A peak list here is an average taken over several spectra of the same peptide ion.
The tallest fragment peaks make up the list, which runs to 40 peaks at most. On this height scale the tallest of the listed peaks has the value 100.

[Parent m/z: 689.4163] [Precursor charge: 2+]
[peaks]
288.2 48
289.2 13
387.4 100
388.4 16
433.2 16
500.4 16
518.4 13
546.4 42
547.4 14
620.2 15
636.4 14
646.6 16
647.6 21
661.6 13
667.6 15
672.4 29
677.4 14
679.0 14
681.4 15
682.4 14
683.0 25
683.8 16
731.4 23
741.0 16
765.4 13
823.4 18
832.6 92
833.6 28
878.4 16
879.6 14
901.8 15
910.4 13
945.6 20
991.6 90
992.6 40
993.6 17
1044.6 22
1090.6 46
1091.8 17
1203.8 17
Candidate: AYVVLGQFLVLR (confidence 0.99)
Mods: none
Molecular formula: C67H108N16O15
Theoretical neutral mass: 1376.8180 Da
Bond coverage: 8 of 11
Taxon: Danio rerio
Stretches of unproven order: A1-V3, G6-Q7
Peak annotations: 288.2: y2, 387.4: y3, 388.4: y3 isotope, 433.2: b4, 500.4: y4, 518.4: a5, 546.4: b5, 547.4: b5 isotope, 647.6: y5, 731.4: b7, 832.6: y7, 833.6: y7 isotope, 878.4: b8, 945.6: y8, 991.6: b9, 992.6: b9 isotope, 1044.6: y9, 1090.6: b10, 1203.8: b11

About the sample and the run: Sample: Danio rerio. Precursors were fragmented using CID. MS2 resolution: low (0.5 m/z tolerance).